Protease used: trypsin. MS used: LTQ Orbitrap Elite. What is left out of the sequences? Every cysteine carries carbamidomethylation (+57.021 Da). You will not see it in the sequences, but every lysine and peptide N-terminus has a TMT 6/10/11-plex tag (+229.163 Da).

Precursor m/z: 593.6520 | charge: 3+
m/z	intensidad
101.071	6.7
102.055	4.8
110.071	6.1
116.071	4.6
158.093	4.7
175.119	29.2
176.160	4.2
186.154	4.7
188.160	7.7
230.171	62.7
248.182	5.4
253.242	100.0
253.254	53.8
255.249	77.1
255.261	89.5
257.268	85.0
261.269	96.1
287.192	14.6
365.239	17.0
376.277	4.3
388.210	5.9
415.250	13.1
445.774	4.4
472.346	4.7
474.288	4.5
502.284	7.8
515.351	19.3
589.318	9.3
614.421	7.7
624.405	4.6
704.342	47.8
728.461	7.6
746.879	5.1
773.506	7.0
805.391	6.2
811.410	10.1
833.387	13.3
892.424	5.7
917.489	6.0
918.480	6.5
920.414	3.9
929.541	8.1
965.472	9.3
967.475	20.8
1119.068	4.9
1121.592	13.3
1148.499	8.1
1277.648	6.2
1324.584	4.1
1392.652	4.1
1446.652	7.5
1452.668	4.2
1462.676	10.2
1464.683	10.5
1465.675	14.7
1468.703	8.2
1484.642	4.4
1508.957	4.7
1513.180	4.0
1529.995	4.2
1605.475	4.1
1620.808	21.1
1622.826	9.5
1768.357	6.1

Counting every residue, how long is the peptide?
Residue count: 12.

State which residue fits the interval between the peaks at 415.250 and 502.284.
It works out to 87.034, which fits serine (S) (residue mass 87.032).

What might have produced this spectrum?
GQSSDESNNVKR, probability 99%

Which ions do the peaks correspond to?
101.071 -> imm. Q | 102.055 -> imm. E | 158.093 -> y1-NH3 | 175.119 -> y1 | 230.171 -> intact tag | 287.192 -> b1 | 415.250 -> b2 | 474.288 -> a3 | 502.284 -> b3 | 515.351 -> y2-NH3 | 589.318 -> b4 | 614.421 -> y3-NH3 | 704.342 -> b5 | 728.461 -> y4-NH3 | 746.879 -> y11++ | 805.391 -> a6 | 833.387 -> b6 | 892.424 -> a7 | 920.414 -> b7 | 929.541 -> y6-NH3 | 1148.499 -> b9 | 1277.648 -> y9